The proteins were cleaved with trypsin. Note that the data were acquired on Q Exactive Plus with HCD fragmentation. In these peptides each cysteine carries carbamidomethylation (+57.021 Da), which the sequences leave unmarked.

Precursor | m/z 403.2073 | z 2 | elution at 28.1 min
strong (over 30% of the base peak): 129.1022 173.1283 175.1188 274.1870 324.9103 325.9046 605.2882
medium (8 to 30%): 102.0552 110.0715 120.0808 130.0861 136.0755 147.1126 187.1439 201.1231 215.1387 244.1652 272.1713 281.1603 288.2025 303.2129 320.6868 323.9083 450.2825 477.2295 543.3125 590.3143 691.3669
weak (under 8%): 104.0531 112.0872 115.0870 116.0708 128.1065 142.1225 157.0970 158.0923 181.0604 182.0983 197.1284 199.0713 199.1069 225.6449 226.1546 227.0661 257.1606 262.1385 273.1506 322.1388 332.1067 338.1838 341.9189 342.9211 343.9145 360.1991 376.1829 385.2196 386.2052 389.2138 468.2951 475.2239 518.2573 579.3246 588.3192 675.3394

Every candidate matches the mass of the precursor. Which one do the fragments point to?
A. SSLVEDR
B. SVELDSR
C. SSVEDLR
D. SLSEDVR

Choice D (SLSEDVR).

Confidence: 0.98
Peak labels: 173.1283: a2, 274.1870: y2, 175.1188: y1, 605.2882: y5, 201.1231: b2, 102.0552: immonium E, 158.0923: y1-NH3, 389.2138: y3, 112.0872: immonium R-NH3, 518.2573: y4, 332.1067: int SED, 257.1606: y2-NH3